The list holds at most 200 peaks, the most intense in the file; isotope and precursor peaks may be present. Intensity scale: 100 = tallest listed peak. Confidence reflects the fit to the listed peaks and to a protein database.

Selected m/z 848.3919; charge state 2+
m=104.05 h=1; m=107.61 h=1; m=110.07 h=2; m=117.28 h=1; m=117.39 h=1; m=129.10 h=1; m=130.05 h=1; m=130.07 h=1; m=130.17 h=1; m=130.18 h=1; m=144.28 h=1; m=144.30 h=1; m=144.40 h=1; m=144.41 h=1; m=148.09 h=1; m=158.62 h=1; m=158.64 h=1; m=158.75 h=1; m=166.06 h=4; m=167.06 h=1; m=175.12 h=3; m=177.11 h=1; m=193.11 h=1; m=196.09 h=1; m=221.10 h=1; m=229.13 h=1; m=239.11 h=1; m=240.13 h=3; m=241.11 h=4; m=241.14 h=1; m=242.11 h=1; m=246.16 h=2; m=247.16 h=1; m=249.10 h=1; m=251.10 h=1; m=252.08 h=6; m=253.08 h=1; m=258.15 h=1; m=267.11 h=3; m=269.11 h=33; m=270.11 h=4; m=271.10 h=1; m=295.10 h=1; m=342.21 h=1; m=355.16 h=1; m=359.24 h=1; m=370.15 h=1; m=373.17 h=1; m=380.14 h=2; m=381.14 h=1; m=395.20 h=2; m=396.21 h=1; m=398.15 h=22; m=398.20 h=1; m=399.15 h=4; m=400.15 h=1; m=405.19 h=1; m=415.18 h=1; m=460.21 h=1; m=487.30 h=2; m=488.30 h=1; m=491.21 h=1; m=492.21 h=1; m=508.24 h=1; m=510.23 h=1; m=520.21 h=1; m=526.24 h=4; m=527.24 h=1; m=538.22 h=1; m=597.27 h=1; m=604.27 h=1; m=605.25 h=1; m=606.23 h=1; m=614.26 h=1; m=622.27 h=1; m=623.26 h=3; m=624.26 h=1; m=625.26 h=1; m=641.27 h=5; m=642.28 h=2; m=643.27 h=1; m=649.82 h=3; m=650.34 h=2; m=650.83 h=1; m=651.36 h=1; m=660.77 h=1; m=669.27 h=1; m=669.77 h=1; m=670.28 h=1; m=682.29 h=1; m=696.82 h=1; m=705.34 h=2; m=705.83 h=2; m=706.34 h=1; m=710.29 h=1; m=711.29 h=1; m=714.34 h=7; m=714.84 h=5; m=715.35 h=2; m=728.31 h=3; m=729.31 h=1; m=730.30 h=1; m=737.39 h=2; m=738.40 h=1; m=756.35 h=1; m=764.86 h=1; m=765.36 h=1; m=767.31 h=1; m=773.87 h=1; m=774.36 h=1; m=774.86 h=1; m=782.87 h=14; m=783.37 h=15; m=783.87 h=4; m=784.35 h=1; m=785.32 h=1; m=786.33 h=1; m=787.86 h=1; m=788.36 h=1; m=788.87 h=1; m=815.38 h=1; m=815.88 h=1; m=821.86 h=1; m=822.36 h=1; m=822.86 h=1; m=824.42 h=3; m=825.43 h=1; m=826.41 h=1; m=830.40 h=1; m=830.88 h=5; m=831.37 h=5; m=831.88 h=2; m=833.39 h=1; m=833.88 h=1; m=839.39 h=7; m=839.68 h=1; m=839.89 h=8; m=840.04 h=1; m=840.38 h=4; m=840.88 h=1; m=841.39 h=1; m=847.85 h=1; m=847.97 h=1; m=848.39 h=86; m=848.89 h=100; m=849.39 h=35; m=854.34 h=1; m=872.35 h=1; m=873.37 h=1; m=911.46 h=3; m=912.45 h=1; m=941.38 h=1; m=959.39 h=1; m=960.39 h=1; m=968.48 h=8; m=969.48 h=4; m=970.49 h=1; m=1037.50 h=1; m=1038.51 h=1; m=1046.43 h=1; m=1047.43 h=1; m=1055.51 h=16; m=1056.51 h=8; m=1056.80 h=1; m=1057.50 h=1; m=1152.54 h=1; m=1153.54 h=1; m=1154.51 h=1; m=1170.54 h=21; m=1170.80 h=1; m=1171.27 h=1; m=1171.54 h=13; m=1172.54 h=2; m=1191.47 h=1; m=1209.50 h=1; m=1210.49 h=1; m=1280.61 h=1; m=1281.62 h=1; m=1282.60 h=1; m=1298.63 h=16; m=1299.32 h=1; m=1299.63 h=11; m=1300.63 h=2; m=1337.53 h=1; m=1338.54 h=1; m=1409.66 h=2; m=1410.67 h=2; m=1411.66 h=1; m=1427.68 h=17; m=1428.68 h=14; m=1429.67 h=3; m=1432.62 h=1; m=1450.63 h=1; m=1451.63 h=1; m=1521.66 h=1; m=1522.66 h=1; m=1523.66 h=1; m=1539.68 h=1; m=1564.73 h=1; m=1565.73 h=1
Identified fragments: 175.12 = y1 +R, 246.16 = y2 +A, 359.24 = y3 +I, 487.30 = y4 +Q, 737.39 = y6 +SY, 824.42 = y7 +S, 911.46 = y8 +S, 968.48 = y9 +G, 1055.51 = y10 +S, 1170.54 = y11 +D, 1298.63 = y12 +K, 649.82 = y12(2+), 1427.68 = y13 +E, 714.34 = y13(2+), 1564.73 = y14 +H, 782.87 = y14(2+), 269.11 = b2 +MH, 398.15 = b3 +E, 526.24 = b4 +K, 641.27 = b5 +D, 728.31 = b6 +S, 785.32 = b7 +G, 872.35 = b8 +S, 959.39 = b9 +S, 1337.53 = b12 +SYQ, 669.27 = b12(2+), 1450.63 = b13 +I, 1521.66 = b14 +A, 229.13 = y2-NH3, 342.21 = y3-NH3, 1037.50 = y10-H2O, 1152.54 = y11-H2O, 1280.61 = y12-H2O, 1409.66 = y13-H2O, 705.34 = y13-H2O(2+), 705.83 = y13-NH3(2+), 773.87 = y14-H2O(2+), 774.36 = y14-NH3(2+), 251.10 = b2-H2O, 380.14 = b3-H2O, 508.24 = b4-H2O, 623.26 = b5-H2O, 710.29 = b6-H2O, 767.31 = b7-H2O, 854.34 = b8-H2O, 941.38 = b9-H2O, 1191.47 = b11-H2O, 1432.62 = b13-H2O, 241.11 = a2, 370.15 = a3, 839.39 = prec-H2O(2+), 848.39 = prec(2+), 239.11 = HE-CO internal, 240.13 = EK-H2O internal, 249.10 = HE-H2O internal, 258.15 = EK internal, 267.11 = HE internal, 355.16 = EKD-H2O internal, 373.17 = EKD internal, 395.20 = HEK internal, 460.21 = EKDS internal, 510.23 = HEKD internal, 104.05 = Imm-M, 110.07 = Imm-H, 241.14 = EK-H2O internal+i, 242.11 = a2+i, 247.16 = y2+i, 270.11 = b2+i, 381.14 = b3-H2O+i, 396.21 = HEK internal+i, 399.15 = b3+i, 488.30 = y4+i, 527.24 = b4+i, 624.26 = b5-H2O+i, 625.26 = b5-H2O+2i, 642.28 = b5+i, 669.77 = b12(2+)+i, 670.28 = b12(2+)+2i, 706.34 = y13-NH3(2+)+i, 711.29 = b6-H2O+i, 714.84 = y13(2+)+i, 715.35 = y13(2+)+2i, 729.31 = b6+i, 730.30 = b6+2i, 738.40 = y6+i, 774.86 = y14-NH3(2+)+i, 783.37 = y14(2+)+i, 783.87 = y14(2+)+2i, 786.33 = b7+i, 825.43 = y7+i, 839.89 = prec-H2O(2+)+i, 840.38 = prec-H2O(2+)+2i, 840.88 = prec-H2O(2+)+3i, 848.89 = prec(2+)+i, 849.39 = prec(2+)+2i, 912.45 = y8+i, 960.39 = b9+i, 969.48 = y9+i, 970.49 = y9+2i, 1038.51 = y10-H2O+i, 1056.51 = y10+i, 1153.54 = y11-H2O+i, 1171.54 = y11+i, 1172.54 = y11+2i, 1281.62 = y12-H2O+i, 1299.63 = y12+i, 1300.63 = y12+2i, 1338.54 = b12+i, 1410.67 = y13-H2O+i, 1411.66 = y13-H2O+2i, 1428.68 = y13+i, 1429.67 = y13+2i, 1451.63 = b13+i, 1522.66 = b14+i, 1523.66 = b14+2i, 1565.73 = y14+i
Match: MHEKDSGSSSYQIAR, 99%
Precursor mass error: +0.6 ppm
Share of listed intensity explained: 91%
From protein: Small ribosomal subunit protein uS15 (rpsO, B2UNB0)
Protein positions: 12-26
Protein's organism: Akkermansia muciniphila
Precursor neutral mass: 1694.769 Da
Order not fixed by the main ion series: S10-Y11

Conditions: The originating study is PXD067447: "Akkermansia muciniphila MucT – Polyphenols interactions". Taxonomy: Akkermansia muciniphila ATCC BAA-835. Sample details: strain: MucT (ATCC BAA-835); material: cells; medium: basal medium; treatment: vehicle control; time: 12 h. Enzyme used for proteolysis: trypsin. The measurements used Orbitrap Exploris 480 as the mass spectrometer and HCD for fragmentation.